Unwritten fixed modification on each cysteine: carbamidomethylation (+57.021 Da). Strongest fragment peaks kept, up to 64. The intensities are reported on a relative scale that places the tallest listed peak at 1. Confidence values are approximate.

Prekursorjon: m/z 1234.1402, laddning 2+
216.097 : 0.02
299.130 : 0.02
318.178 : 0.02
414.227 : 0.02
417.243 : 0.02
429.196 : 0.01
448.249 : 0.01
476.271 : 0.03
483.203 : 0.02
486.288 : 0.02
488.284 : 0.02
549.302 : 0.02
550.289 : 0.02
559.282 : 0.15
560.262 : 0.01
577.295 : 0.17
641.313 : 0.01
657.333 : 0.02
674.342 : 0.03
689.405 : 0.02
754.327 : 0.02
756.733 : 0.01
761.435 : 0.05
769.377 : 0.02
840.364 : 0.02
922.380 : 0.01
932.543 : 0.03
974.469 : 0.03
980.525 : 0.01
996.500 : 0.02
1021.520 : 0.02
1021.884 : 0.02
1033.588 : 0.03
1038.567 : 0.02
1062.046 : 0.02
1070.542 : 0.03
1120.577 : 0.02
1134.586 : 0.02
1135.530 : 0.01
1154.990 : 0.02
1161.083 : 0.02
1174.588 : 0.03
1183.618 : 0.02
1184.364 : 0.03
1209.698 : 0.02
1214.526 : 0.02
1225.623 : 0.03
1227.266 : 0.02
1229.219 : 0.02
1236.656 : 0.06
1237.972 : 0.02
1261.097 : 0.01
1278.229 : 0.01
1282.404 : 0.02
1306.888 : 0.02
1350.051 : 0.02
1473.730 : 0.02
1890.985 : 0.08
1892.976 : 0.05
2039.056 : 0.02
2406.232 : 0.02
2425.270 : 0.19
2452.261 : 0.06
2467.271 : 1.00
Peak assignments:
- 476.27: y4
- 761.44: y7 +LAT
- 932.54: y8 +K(+43.01)
- 1033.59: y9 +T
- 577.30: b5
- 674.34: b6 +P
- 974.47: b9 +NAD
- 1890.99: b17
- 996.50: b18 2+ +T
- 1161.08: b21 2+ +DLT
- 559.28: b5-H2O
- 560.26: b5-NH3
- 657.33: b6-NH3
- 549.30: a5
- 1225.62: parent-NH3 2+
- 2467.27: parent
Peptide matches: {"LSQTFPNADFAEITK(+43.01)LATDLTK": "weak"}
Measured neutral mass: 2466.266 Da

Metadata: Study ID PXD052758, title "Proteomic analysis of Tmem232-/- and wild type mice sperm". Origin (species): Mus musculus. Sample details: material: sperm from caudal epididymis; time: 8 weeks old; multiplexed genotypes: Tmem232 knockout and wild type. The proteins underwent trypsin digestion. MS instrument: timsTOF Pro. Fragment peaks have been charge-reduced to 1+ wherever their charge could be determined.